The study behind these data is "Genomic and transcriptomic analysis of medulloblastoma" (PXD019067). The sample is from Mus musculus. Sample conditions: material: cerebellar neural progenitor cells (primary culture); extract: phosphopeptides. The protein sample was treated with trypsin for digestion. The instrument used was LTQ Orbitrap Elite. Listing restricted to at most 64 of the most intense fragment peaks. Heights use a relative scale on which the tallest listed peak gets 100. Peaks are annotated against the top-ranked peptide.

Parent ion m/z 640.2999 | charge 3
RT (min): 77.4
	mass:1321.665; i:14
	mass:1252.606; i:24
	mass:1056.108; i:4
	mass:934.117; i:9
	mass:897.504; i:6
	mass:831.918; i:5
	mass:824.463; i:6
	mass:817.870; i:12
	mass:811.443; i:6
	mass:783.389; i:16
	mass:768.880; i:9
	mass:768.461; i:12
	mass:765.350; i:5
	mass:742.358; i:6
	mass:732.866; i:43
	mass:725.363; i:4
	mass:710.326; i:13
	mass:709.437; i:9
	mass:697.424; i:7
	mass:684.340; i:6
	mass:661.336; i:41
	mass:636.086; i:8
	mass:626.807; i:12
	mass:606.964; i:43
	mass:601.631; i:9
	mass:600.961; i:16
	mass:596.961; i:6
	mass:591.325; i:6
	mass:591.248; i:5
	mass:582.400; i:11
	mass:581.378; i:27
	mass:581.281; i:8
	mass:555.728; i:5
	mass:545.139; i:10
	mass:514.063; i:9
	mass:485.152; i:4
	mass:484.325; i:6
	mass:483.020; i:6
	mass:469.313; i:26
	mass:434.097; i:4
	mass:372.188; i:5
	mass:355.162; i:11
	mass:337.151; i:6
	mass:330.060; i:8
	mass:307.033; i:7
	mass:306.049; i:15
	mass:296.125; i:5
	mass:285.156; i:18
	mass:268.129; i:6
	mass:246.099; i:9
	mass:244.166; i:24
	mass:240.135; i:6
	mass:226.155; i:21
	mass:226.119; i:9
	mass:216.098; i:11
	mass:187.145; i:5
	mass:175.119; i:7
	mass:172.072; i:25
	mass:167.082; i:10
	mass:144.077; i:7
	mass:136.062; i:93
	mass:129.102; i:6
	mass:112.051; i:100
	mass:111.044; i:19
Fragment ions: 661.336: y12-H3PO4^2, 469.313: y4, 172.072: b2, 244.166: y2, 226.155: y2-H2O, 285.156: b3, 1321.665: y12-H3PO4, 710.326: y12^2, 817.870: y14^2, 768.461: y7, 355.162: b4-NH3, 582.400: y5, 768.880: y14-H3PO4^2, 144.077: a2, 697.424: y6, 129.102: y1-H2O, 268.129: b3-NH3, 897.504: y8, 372.188: b4, 765.350: y13-H2O^2, 725.363: y13-H3PO4^2
Match: NGLSQPS(+79.97)EEEADIPKPK, 99%
Molecular formula: C78H128N21O33P
Source protein: Nucleolar RNA helicase 2 (Ddx21, Q9JIK5)
Residues: 149-165
Protein's organism: Mus musculus
Stretches of unproven order: N1-G2, P6-E9, P14-K15, P16-K17